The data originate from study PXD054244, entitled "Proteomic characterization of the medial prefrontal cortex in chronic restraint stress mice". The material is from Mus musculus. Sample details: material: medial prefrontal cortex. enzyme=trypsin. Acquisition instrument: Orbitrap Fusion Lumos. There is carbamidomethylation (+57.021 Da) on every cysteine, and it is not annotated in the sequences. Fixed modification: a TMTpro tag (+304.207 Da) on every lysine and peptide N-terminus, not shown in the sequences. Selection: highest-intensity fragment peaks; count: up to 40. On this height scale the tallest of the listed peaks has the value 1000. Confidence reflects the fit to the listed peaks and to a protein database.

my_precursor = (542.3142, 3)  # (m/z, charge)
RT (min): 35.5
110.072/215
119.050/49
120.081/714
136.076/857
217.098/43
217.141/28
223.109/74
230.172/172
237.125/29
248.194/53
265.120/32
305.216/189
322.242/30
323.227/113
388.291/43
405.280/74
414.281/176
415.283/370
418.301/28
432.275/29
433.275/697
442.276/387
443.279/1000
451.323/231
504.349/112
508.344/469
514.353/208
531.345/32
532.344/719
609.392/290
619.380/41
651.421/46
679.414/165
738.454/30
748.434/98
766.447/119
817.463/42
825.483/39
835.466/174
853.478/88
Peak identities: 120.081: imm. F, 136.076: imm. Y, 237.125: YT-CO internal, 265.120: YT internal, 305.216: cleaved tag, 405.280: a1, 433.275: b1, 451.323: y1, 504.349: a2, 508.344: y2, 532.344: b2, 609.392: y3, 651.421: a3, 679.414: b3, 738.454: a4, 748.434: b4-H2O, 766.447: b4, 825.483: a5, 835.466: b5-H2O, 853.478: b5
Peptide: QVFSSYTGK (confident, 99%)
Formula: C62[13C]14H119N13[15N]4O21; Precursor error: +5.5 ppm; Matched intensity: 62%; Cleavages seen: 8 of 8; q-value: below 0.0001; Protein match: Receptor-type tyrosine-protein phosphatase zeta (Ptprz1, B9EKR1); Protein positions: 295-303; Organism: Mus musculus; Measured neutral mass: 1623.921 Da